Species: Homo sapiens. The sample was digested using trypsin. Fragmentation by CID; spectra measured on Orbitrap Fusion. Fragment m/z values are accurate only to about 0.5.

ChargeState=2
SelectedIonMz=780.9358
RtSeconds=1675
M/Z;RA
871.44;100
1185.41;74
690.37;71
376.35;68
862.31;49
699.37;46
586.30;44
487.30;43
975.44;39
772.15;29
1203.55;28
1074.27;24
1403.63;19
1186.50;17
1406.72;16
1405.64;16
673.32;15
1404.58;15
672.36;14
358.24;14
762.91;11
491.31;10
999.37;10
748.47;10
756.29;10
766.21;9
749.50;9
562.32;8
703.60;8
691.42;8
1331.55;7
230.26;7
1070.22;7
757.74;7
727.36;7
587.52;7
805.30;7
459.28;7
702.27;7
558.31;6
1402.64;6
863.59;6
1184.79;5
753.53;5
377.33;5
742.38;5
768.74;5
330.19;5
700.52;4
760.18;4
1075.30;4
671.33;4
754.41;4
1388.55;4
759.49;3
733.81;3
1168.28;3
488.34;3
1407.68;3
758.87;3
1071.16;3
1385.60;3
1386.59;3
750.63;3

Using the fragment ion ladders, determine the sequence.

A neutral mass of 1559.857 Da follows from the precursor at m/z 780.9358 with charge 2+.

Reading the y ions from the C-terminus, with water plus a proton (19.018) as the start:
y1 376.35: +357.33 = K(+229.16)
y2 491.31: +114.96 = D
y3 562.32: +71.01 = A
y4 690.37: +128.05 = Q
y5 805.30: +114.93 = D
y6 862.31: +57.01 = G
y7 975.44: +113.13 = L/I
y8 1074.27: +98.83 = V
y9 1203.55: +129.28 = E
The gap from the last y ion to the whole peptide (MH+) is 357.31, which corresponds to Q with the terminal +229.16

Series: b; read from: N-terminus; start: a proton (1.007):
b1 358.24: +357.23 = Q with the terminal +229.16
b2 487.30: +129.06 = E
b3 586.30: +99.00 = V
b4 699.37: +113.07 = L/I
b5 756.29: +56.92 = G
b6 871.44: +115.15 = D
b7 999.37: +127.93 = Q
b? 1185.41: +186.04 = a gap (could be W, or A + D, or E + G, or S + V, in either order)
How far from the last b ion to MH+ minus water? 357.44 = K(+229.16)

The match is the peptide (+229.16)-QEVIGDQADK(+229.16). Its calculated mass is 1559.856 Da. Note that the steps do not separate L from I.

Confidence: 99%
Assigned peaks: 376.35 y(1) | 491.31 y(2) | 562.32 y(3) | 690.37 y(4) | 805.30 y(5) | 862.31 y(6) | 975.44 y(7) | 1074.27 y(8) | 1203.55 y(9) | 358.24 b(1) | 487.30 b(2) | 586.30 b(3) | 699.37 b(4) | 756.29 b(5) | 871.44 b(6) | 999.37 b(7) | 1185.41 b(9) | 672.36 y(4)-H2O | 673.32 y(4)-NH3 | 330.19 a(1) | 459.28 a(2) | 558.31 a(3) | 671.33 a(4) | 772.15 precursor-H2O²⁺ | 377.33 y(1) M+1 | 691.42 y(4) M+1 | 700.52 b(4) M+1 | 1075.30 y(8) M+1 | 1186.50 b(9) M+1